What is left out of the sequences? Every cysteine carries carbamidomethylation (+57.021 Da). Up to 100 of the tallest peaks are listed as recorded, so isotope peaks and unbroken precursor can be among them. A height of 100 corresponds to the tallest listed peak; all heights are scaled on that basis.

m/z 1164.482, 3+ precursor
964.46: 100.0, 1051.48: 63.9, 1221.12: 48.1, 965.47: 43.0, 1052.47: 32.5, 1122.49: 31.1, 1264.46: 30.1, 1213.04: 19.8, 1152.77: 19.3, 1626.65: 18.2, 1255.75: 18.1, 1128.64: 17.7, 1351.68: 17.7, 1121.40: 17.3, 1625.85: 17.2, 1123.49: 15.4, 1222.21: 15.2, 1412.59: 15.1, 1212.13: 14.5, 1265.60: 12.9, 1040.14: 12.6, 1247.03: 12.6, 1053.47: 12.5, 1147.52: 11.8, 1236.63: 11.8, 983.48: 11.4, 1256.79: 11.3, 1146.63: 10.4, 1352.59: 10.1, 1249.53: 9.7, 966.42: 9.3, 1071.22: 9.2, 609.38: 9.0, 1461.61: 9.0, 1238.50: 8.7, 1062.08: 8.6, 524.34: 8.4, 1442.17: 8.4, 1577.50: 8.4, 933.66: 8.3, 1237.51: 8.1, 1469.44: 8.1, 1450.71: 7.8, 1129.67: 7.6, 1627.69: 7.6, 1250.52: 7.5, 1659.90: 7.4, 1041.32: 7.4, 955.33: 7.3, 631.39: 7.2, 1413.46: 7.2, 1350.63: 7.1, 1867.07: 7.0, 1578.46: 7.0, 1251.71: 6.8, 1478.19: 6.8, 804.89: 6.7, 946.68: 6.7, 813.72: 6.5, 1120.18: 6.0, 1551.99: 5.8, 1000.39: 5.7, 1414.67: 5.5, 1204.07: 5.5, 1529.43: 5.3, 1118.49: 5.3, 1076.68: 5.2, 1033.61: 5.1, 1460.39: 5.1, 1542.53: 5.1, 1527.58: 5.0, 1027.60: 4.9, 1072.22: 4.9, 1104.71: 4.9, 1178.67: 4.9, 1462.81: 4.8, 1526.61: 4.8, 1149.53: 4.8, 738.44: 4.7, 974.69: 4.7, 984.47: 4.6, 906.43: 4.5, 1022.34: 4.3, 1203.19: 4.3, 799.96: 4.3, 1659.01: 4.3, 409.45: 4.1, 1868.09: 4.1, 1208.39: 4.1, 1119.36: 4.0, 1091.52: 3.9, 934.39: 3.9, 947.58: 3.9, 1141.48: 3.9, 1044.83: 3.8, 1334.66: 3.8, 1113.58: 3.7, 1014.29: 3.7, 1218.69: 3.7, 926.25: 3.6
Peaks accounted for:
  609.38 y5
  738.44 y6 +E
  964.46 y8 +PE
  1051.48 y9 +S
  1122.49 y10 +A
  1236.63 y11 +N
  1351.68 y12 +N[Deamidated]
  1450.71 y13 +V
  983.48 y18(2+)
  1121.40 b9
  1178.67 b10 +G
  1249.53 b11 +A
  1412.59 b12 +Y
  1526.61 b13 +N
  1625.85 b14 +V
  906.43 b16(2+) +GE
  1071.22 b19(2+) +DDV
  1128.64 b20(2+) +N[Deamidated]
  1221.12 b22(2+) +NA
  1264.46 b23(2+) +S
  1442.17 b26(2+) +PEE
  1577.50 b29(2+) +AEA
  1334.66 y12-NH3
  1062.08 b19-H2O(2+)
  1212.13 b22-H2O(2+)
  1255.75 b23-H2O(2+)
  965.47 y8 13C
  1052.47 y9 13C
  1123.49 y10 13C
  1237.51 y11 13C
  1250.52 b11 13C
  1413.46 b12 13C
  1527.58 b13 13C
Putative peptide: SEGDFDHWFGAYNVGEDDVN[Deamidated]NASPEEAEAYR
Match probability: 80%
Alternative assignments: SEGDFDHWFGAYNVGEDDVNN[Deamidated]ASPEEAEAYR (prob. 15%)
Positional isomers that this scan does not fully resolve.
Precursor neutral mass: 3490.424 Da

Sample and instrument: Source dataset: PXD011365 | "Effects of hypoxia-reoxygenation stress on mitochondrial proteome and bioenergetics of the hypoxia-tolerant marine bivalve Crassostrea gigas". Sampled organism(s): Magallana gigas. The sample: material: gill mitochondria; extract: phosphoprotein-enriched mitochondrial proteins. Proteolysis was carried out with trypsin. Fragment m/z values are accurate only to about 0.5.